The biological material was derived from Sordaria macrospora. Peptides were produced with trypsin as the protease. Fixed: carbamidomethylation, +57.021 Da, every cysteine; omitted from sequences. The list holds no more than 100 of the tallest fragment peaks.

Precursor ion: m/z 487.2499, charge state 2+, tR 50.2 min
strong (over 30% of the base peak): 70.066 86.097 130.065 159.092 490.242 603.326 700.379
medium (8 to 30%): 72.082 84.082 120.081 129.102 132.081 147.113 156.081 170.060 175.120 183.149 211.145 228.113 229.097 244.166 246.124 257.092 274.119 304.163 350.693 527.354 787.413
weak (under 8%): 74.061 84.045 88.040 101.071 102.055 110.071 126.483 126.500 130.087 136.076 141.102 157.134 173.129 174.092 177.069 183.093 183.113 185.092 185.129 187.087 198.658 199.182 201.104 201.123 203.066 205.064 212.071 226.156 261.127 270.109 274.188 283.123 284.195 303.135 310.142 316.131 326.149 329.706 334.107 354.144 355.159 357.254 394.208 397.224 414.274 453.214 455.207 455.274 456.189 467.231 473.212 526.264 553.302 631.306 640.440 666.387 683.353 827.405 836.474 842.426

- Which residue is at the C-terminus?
  The residue is arginine (R).

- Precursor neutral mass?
  A neutral mass of 972.485 Da follows from (m/z − 1.00728) × 2.

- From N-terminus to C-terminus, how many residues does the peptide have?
  7 amino acid residues.

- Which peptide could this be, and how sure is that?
  WSPLWER
Posterior probability: 0.99
Other contenders: none

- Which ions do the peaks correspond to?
  70.066  immonium P
84.045  immonium E-H2O
86.097  immonium L/I
102.055  immonium E
159.092  immonium W
175.120  y1
183.149  internal PL-CO
185.092  internal SP
211.145  internal PL
246.124  a2
274.119  b2
304.163  y2
316.131  internal WE
350.693  y5++
394.208  y6++
397.224  internal PLW
473.212  y3-NH3
490.242  y3
526.264  internal PLWE
603.326  y4
683.353  y5-NH3
700.379  y5
787.413  y6

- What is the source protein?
  Hsp70 protein (SMACR_06227, A0A8S8ZUK6), residues 516 to 522.

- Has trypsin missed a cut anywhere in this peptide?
  None.

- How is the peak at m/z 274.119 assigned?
  The peak at m/z 274.119 is b2: the first 2 residues (WS), charge 1+.

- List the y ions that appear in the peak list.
  y1, y2, y3, y4, y5 and y6.